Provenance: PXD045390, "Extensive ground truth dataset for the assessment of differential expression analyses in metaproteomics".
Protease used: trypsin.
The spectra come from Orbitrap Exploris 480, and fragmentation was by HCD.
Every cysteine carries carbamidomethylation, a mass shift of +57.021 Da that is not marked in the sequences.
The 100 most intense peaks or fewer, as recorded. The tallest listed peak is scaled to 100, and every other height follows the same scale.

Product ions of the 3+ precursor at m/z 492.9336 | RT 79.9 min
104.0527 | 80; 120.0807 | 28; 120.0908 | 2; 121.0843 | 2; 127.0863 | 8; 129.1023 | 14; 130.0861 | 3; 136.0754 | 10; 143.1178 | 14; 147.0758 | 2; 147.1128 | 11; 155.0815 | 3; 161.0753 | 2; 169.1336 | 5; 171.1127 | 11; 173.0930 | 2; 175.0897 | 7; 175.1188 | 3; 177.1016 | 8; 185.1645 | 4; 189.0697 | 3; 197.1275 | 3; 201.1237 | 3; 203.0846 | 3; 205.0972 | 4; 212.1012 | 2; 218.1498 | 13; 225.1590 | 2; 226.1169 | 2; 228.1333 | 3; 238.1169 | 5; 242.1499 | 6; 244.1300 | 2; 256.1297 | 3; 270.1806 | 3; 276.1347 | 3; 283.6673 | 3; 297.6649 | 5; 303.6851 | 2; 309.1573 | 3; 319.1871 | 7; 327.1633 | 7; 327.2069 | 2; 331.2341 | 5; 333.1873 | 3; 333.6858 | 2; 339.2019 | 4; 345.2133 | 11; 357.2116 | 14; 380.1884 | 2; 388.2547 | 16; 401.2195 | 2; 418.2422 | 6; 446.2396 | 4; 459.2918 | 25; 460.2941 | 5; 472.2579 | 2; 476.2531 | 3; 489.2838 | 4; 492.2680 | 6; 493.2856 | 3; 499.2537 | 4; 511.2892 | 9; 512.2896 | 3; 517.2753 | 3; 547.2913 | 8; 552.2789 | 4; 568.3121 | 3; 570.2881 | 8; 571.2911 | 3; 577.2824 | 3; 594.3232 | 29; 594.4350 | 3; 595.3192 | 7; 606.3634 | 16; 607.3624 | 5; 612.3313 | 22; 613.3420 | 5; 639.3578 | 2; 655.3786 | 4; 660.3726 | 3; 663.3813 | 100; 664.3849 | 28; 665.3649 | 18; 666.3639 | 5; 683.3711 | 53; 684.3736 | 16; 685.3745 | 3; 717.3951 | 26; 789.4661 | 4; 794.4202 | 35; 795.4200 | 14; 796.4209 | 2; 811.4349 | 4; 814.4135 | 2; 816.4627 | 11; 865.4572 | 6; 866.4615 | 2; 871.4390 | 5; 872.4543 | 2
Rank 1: KDIPGTAMGFAGLAK
Posterior probability: 99%
Next best: -
PTMs: none | Matched intensity: 76% | Cleavages seen: 12 of 14 | Observed mass: 1475.779 Da | Residues whose order the peaks leave open: K1-D2, P4-G5
Peaks accounted for: 104.0527 = imm. M, 120.0807 = imm. F, 121.0843 = imm. F isotope, 127.0863 = internal PG-CO, 129.1023 = y1-H2O, 130.0861 = y1-NH3, 147.1128 = y1, 155.0815 = internal PG, 161.0753 = internal MG-CO, 173.0930 = internal TA, 175.0897 = internal AM-CO, 177.1016 = internal GF-CO, 189.0697 = internal MG, 201.1237 = y2-NH3, 203.0846 = internal AM, 205.0972 = internal GF, 218.1498 = y2, 226.1169 = b2-H2O, 238.1169 = internal PGT-H2O, 242.1499 = internal AGL, 244.1300 = b2, 256.1297 = internal PGT, 276.1347 = internal GFA, 297.6649 = b6-H2O^2+, 303.6851 = y6^2+, 327.1633 = internal PGTA, 331.2341 = y3, 333.1873 = b7-H2O^2+, 333.6858 = b7-H2O^2+ isotope, 339.2019 = b3-H2O, 357.2116 = b3, 388.2547 = y4, 459.2918 = y5, 460.2941 = y5 isotope, 511.2892 = b5, 512.2896 = b5 isotope, 552.2789 = y12-NH3^2+, 594.3232 = b6-H2O, 606.3634 = y6, 607.3624 = y6 isotope, 612.3313 = b6, 655.3786 = a7, 663.3813 = y7, 664.3849 = y7 isotope, 665.3649 = b7-H2O, 666.3639 = b7-H2O isotope, 683.3711 = b7, 684.3736 = b7 isotope, 685.3745 = b7 2nd isotope, 794.4202 = y8, 795.4200 = y8 isotope, 796.4209 = y8 2nd isotope, 814.4135 = b8, 865.4572 = y9, 866.4615 = y9 isotope, 871.4390 = b9
Another precursor seems to contribute: GLVGIAMPTK (2+, m/z 493.79): 171.1127 = b2, 270.1806 = b3, 345.2133 = y3, 476.2531 = y4, 547.2913 = y5, 660.3726 = y6, 717.3951 = y7, 816.4627 = y8